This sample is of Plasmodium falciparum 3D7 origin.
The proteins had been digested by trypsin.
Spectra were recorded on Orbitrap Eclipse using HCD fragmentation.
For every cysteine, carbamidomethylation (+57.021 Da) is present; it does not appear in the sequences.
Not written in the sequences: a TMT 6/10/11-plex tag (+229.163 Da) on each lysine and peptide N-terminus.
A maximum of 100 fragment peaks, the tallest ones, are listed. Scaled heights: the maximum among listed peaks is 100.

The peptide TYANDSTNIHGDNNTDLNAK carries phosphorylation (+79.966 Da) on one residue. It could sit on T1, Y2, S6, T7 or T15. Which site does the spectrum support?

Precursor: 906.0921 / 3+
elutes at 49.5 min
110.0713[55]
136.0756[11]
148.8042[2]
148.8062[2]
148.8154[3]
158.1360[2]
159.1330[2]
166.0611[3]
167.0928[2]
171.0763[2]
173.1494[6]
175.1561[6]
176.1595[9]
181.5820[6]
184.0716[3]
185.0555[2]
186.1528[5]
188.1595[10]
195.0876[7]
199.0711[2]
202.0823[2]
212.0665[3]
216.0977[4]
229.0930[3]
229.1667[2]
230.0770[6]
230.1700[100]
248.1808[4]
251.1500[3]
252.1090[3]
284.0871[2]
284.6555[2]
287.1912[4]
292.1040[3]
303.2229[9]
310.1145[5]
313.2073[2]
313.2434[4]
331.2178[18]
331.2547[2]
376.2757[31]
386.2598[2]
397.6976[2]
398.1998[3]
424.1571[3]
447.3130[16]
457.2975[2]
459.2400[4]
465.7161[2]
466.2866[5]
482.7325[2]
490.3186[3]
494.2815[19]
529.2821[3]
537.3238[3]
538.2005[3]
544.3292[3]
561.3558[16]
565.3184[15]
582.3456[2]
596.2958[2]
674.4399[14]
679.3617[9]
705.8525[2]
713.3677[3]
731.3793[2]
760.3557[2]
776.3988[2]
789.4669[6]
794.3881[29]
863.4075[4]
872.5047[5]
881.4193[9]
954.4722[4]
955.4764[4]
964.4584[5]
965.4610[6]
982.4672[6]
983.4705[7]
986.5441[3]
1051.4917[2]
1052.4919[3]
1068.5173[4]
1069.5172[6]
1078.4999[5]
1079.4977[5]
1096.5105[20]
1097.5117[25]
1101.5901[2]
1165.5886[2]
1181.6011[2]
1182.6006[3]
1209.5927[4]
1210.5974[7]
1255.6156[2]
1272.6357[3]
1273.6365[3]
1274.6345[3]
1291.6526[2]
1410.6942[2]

The ions b7 at 982.4672, b8 at 1096.5105 and b9 at 1209.5927 fit T15 and not T7. Supporting ion data: b6 at 881.4193, b7 at 982.4672 and b8 at 1096.5105. Fit: T15, not S6. Localization to T15 is in line with b2 at 494.2815, b5 at 794.3881 and b8 at 1096.5105; localization to Y2 is not. site: T15 | peptide: TYANDSTNIHGDNNT(+79.97)DLNAK.

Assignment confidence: very strong
Fragment assignments: 110.0713 imm H, 136.0756 imm Y, 167.0928 internal-HG-CO, 195.0876 internal-HG, 202.0823 internal-ND-CO, 216.0977 internal-TN, 229.0930 internal-NN, 230.0770 internal-ND, 230.1700 tag ion, 251.1500 internal-IH, 303.2229 a1, 310.1145 internal-HGD, 331.2178 b1, 376.2757 y1, 424.1571 internal-HGDN, 447.3130 y2, 466.2866 a2, 494.2815 b2, 537.3238 a3, 544.3292 y3-NH3, 561.3558 y3, 565.3184 b3, 674.4399 y4, 679.3617 b4, 789.4669 y5, 794.3881 b5, 863.4075 b6-H2O, 872.5047 y6-H3PO4, 881.4193 b6, 954.4722 a7, 955.4764 a7 iso1, 964.4584 b7-H2O, 965.4610 b7-H2O iso1, 982.4672 b7, 983.4705 b7 iso1, 986.5441 y7-H3PO4, 1068.5173 a8, 1078.4999 b8-H2O, 1079.4977 b8-H2O iso1, 1096.5105 b8, 1097.5117 b8 iso1, 1181.6011 a9, 1182.6006 a9 iso1, 1209.5927 b9, 1272.6357 y10-H3PO4, 1273.6365 y10-H3PO4 iso1, 1274.6345 y10-H3PO4 iso2